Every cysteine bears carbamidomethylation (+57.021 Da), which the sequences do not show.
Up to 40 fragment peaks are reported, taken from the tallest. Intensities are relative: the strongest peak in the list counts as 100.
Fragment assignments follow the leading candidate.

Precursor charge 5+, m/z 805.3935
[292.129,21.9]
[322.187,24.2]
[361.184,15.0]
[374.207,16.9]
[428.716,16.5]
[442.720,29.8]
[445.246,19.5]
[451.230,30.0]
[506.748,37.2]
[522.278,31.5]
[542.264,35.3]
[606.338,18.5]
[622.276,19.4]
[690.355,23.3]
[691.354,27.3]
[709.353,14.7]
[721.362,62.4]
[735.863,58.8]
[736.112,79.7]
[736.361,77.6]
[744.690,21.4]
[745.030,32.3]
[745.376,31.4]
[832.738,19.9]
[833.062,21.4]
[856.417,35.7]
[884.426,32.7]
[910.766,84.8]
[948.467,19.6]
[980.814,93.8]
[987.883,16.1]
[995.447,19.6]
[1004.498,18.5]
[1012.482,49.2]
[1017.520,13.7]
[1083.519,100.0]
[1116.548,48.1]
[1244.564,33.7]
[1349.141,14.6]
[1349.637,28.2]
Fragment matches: internal-YQ 292.129; b3 322.187; b7(2+) 361.184; internal-PIY 374.207; b8(2+) 442.720; internal-APIY 445.246; b9(2+) 506.748; y10(2+) 522.278; b10(2+) 542.264; b6 606.338; internal-PIYAYT 709.353; b7 721.362; y21(3+) 744.690; y21(3+) 13C 745.030; y14(2+) 745.376; y23(3+) 832.738; y24(3+) 856.417; b8 884.426; y25(3+) 910.766; y26(3+) 948.467; y27(3+) 980.814; b9-NH3 995.447; y28(3+) 1004.498; b9 1012.482; b10 1083.519; y21(2+) 1116.548
Ranking:
1) AIHGQVDYQAPIYAYTPGTKEDDLAFDTRDDAAAVPK | probable, 90%
Formula: C179H268N46O60; Matched intensity: 67%; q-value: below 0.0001; Protein match: Glycogen debranching enzyme GlgX (BHS09_07580, A0AAE6FWX4); Protein's organism: Myxococcus xanthus

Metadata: Sample source (organism): Myxococcus xanthus. Recorded for this sample: material: cells; treatment: biotin 100 µM and cephalexin 35 µg/ml; time: 4 h; medium: 1% CTT liquid medium; extract: streptavidin enrichment of biotinylated proteins, on-bead tryptic digest. Digestion was done with trypsin. Instrument and fragmentation method: Orbitrap Exploris 480, HCD.